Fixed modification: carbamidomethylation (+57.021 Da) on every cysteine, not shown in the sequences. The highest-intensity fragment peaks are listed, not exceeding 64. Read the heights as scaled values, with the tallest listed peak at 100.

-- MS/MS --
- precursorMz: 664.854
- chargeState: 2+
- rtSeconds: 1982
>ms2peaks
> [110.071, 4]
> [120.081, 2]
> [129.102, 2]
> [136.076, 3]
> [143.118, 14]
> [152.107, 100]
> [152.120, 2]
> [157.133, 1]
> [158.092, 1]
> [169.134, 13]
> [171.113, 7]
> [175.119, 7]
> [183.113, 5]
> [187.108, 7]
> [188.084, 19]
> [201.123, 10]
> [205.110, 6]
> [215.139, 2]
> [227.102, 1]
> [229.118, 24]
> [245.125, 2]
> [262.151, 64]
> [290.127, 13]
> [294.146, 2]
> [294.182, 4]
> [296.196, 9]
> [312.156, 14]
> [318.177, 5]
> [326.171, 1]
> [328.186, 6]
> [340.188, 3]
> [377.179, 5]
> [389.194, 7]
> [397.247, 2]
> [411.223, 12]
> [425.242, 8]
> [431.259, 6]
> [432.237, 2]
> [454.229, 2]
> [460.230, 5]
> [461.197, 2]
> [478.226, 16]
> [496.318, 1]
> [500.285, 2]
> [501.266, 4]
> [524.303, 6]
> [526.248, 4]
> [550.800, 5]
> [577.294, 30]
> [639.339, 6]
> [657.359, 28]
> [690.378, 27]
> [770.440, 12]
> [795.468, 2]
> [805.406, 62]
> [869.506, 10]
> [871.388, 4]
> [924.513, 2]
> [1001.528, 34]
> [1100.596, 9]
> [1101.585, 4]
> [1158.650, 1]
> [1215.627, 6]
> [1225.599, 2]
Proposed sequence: LDVK(cr)DIVTDSR
Confidence in the match: almost certain
Chemical formula: C57H97N15O21
Cleavages seen: 10 of 10
Protein: Modulator of FtsH protease HflC (hflC, P0ABC5)
Residues: 134-144
Observed mass: 1327.693 Da
Residues whose order the peaks leave open: none
Matched peaks: y2 (262.151); y7 (805.406); y8 (1001.528); y5 (577.294); y6 (690.378); b2 (229.118); y4 (478.226); internal K(cr)D (312.156); internal DVK(cr) (411.223); a2 (201.123); y9 (1100.596); internal VK(cr) (296.196); internal K(cr)DI (425.242); y1 (175.119); y10 (1215.627); b4 (524.303); b5 (639.339); b3 (328.186); y3 (377.179); y9(2+) (550.800); internal DVK(cr)D (526.248); y8(2+) (501.266); y2-NH3 (245.125); y4-NH3 (461.197); y1-NH3 (158.092)

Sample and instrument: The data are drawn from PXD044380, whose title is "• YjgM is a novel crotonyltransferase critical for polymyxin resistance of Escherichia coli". Material from Escherichia coli was analysed. For digestion, trypsin was used. Instrument: Q Exactive, HCD.